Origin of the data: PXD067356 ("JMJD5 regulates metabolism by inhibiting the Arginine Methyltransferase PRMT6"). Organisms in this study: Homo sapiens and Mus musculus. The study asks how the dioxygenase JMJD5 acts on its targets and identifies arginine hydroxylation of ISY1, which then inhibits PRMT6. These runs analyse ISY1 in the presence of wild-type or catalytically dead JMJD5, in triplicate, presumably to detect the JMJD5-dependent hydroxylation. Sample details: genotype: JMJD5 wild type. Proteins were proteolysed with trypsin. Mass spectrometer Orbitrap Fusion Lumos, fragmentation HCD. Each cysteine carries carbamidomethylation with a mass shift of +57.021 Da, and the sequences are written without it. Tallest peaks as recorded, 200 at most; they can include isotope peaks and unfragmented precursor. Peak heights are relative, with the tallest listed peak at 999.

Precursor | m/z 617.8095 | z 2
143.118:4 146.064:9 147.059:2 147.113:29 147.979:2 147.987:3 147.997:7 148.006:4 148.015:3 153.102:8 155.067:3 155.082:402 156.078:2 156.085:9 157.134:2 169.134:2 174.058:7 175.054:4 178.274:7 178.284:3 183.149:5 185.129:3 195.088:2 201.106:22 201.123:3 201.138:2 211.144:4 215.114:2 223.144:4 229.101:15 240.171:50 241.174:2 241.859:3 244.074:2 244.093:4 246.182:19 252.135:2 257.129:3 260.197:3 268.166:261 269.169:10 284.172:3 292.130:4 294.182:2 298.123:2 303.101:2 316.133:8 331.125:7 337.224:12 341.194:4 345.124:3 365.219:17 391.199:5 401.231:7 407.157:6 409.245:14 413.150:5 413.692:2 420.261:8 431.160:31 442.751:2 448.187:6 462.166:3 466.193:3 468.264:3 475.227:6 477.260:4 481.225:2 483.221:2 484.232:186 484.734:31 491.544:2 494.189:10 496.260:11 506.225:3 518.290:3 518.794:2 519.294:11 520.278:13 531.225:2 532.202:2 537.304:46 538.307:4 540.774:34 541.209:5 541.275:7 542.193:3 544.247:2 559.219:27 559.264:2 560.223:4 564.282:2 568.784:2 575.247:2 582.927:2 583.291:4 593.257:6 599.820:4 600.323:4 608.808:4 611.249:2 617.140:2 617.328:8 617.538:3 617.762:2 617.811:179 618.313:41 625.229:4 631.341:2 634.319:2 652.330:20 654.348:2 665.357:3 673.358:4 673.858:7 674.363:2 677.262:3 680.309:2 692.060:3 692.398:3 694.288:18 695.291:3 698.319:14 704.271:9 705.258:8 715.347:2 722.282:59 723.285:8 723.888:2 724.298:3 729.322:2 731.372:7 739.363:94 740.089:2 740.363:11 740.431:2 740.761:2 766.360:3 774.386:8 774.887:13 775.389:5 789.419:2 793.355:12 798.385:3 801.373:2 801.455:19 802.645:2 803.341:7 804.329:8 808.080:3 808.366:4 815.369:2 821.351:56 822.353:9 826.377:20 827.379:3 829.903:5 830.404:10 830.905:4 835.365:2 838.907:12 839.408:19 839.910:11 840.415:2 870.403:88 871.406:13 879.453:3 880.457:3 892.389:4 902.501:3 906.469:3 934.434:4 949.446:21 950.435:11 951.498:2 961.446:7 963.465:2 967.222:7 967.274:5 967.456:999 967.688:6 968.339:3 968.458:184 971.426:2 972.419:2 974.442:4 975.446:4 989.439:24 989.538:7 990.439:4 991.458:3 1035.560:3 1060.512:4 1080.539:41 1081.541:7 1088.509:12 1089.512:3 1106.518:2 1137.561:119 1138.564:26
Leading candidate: PGLPMSDQYVK (prob. 99%)
Modified residues: none
Intensity explained: 85%
Bonds covered: 10 of 10
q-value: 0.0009
From protein: AP-3 complex subunit delta-1 (AP3D1, O14617)
Specificity: one end was not made by the enzyme
What each peak is:
147.113  y1
155.082  b2
156.085  b2 isotope
183.149  internal LP-CO
201.106  internal PM-CO
211.144  internal LP
229.101  internal PM
240.171  a3
241.174  a3 isotope
244.093  internal DQ
246.182  y2
268.166  b3
269.169  b3 isotope
292.130  internal QY
298.123  internal PMS-H2O
316.133  internal PMS
331.125  internal SDQ
337.224  a4
365.219  b4
391.199  internal QYV
407.157  internal DQY
409.245  y3
431.160  internal PMSD
462.166  internal MSDQ
468.264  a5
475.227  y8-H2O++
484.232  y8++
484.734  y8++ isotope
494.189  internal SDQY
496.260  b5
506.225  internal DQYV
519.294  y4-H2O
520.278  y4-NH3
537.304  y4
538.307  y4 isotope
540.774  y9++
541.275  y9++ isotope
559.219  internal PMSDQ
560.223  internal PMSDQ isotope
583.291  b6
608.808  prec-H2O++
617.811  prec++
618.313  prec++ isotope
634.319  y5-H2O
652.330  y5
680.309  b7-H2O
698.319  b7
722.282  internal PMSDQY
723.285  internal PMSDQY isotope
739.363  y6
740.363  y6 isotope
798.385  a8
808.366  b8-H2O
826.377  b8
827.379  b8 isotope
870.403  y7
871.406  y7 isotope
949.446  y8-H2O
950.435  y8-NH3
961.446  a9
967.456  y8
968.458  y8 isotope
971.426  b9-H2O
989.439  b9
990.439  b9 isotope
1060.512  a10
1080.539  y9
1081.541  y9 isotope
1088.509  b10
1089.512  b10 isotope
1137.561  y10
1138.564  y10 isotope